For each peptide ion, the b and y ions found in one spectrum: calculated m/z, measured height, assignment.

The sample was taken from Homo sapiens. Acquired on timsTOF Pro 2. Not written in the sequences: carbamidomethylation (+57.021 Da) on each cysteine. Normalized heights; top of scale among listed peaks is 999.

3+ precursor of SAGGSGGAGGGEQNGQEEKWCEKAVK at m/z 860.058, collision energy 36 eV
216.098 433 b3
360.151 490 b5
474.194 363 b7
524.784 636 y8²⁺
545.231 662 b8
602.253 585 b9
845.338 573 b12
920.466 350 y7
931.939 999 y15²⁺
988.960 942 y17²⁺
1017.471 700 y18²⁺
1052.990 57 y19²⁺
1081.500 541 y20²⁺
1087.440 305 b14
1110.011 547 y21²⁺
1153.527 178 y22²⁺
1210.548 585 y24²⁺
1216.530 732 b25²⁺

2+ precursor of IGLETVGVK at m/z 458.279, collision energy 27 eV
284.197 93 b3
303.203 94 y3
402.271 171 y4
503.319 318 y5
632.361 213 y6
745.445 292 y7
802.467 999 y8

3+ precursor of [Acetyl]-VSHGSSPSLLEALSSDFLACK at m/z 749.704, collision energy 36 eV
307.143 999 y2
423.199 493 b4
491.265 683 y4
504.261 855 b10²⁺
568.783 762 b11²⁺
597.263 493 b6
638.333 309 y5
660.843 579 b13²⁺
753.360 230 y6
781.348 717 b8
840.392 434 y7
894.432 289 b9
927.424 453 y8
1007.516 361 b10
1040.508 335 y9
1136.558 361 b11
1207.595 769 b12

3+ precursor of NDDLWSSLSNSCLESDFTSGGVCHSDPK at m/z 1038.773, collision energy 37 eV
244.166 571 y2
345.104 535 b3
446.225 906 y4
458.188 564 b4
572.756 835 y11²⁺
644.267 820 b5
731.299 200 b6
818.332 649 b7
868.383 450 y16²⁺
931.416 999 b8
991.915 599 y18²⁺
1018.448 735 b9
1043.458 136 y10
1048.936 557 y19²⁺
1092.452 678 y20²⁺
1132.491 143 b10
1148.994 243 y21²⁺
1192.510 471 y22²⁺
1236.026 663 y23²⁺
1329.066 714 y24²⁺
1379.553 257 b12
1385.608 771 y25²⁺
1406.600 143 y13
1436.077 557 b26²⁺
1493.633 335 y14

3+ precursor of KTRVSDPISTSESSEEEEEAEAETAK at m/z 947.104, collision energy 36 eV
319.198 528 y3
519.277 594 y5
687.378 999 b6
719.357 796 y7
848.400 398 y8
867.413 724 b16²⁺
996.456 514 b18²⁺
1060.977 594 b19²⁺
1096.495 608 b20²⁺
1161.017 369 b21²⁺

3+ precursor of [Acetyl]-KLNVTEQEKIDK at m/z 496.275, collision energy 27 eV
262.140 669 y2
380.714 817 y6²⁺
428.232 340 b7²⁺
492.753 679 b8²⁺
495.759 710 y8²⁺
503.319 649 y4
545.293 745 y9²⁺
602.314 999 y10²⁺
632.361 969 y5
658.856 624 y11²⁺
670.856 603 b11²⁺
760.420 360 y6
889.463 477 y7
990.510 314 y8